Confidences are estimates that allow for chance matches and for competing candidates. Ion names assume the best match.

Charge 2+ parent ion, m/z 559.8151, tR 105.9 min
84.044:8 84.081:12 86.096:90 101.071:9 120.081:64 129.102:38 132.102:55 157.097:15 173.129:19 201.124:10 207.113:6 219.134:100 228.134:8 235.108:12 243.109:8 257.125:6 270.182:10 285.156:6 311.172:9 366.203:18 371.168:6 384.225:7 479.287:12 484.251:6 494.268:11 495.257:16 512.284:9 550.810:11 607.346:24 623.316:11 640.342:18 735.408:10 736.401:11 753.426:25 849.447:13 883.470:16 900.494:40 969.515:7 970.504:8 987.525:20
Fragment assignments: 132.102 -> y(1) | 219.134 -> y(2) | 366.203 -> y(3) | 479.287 -> y(4) | 607.346 -> y(5) | 735.408 -> y(7) | 849.447 -> y(8) | 157.097 -> b(2) | 270.182 -> b(3) | 384.225 -> b(4) | 512.284 -> b(6) | 640.342 -> b(7) | 753.426 -> b(8) | 900.494 -> b(9) | 987.525 -> b(10) | 201.124 -> y(2)-H2O | 494.268 -> b(6)-H2O | 495.257 -> b(6)-NH3 | 623.316 -> b(7)-NH3 | 736.401 -> b(8)-NH3 | 883.470 -> b(9)-NH3 | 969.515 -> b(10)-H2O | 970.504 -> b(10)-NH3 | 129.102 -> a(2) | 550.810 -> precursor-H2O 2+ | 207.113 -> internal FS-CO | 228.134 -> internal LN | 235.108 -> internal FS | 243.109 -> internal NGA | 257.125 -> internal GAQ | 285.156 -> internal LNG | 371.168 -> internal NGAQ | 84.044 -> imm. Q-NH3 | 86.096 -> imm. L/I | 101.071 -> imm. Q | 120.081 -> imm. F
Assignment: GVLNGAQLFSL, probability 0.99
Modified residues: none
Calculated monoisotopic mass: 1117.6132 Da
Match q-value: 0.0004
From protein: Epidermal growth factor receptor kinase substrate 8 (EPS8, Q12929)
Residues the ladder does not order: G1-V2, G5-A6

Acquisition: Taxonomy: Homo sapiens. Sample conditions: run type: fraction series; strain: SK-N-MC expressing HLA-A*02:01; material: cells; health: Ewing sarcoma; treatment: interferon gamma; dose: 100 IU/mL; time: 24 h; extract: HLA class I peptides (bb7.2 immunoprecipitation); fraction: 7. Enzyme field: none; sample not digested. Instrument: Orbitrap Fusion; fragmentation: HCD.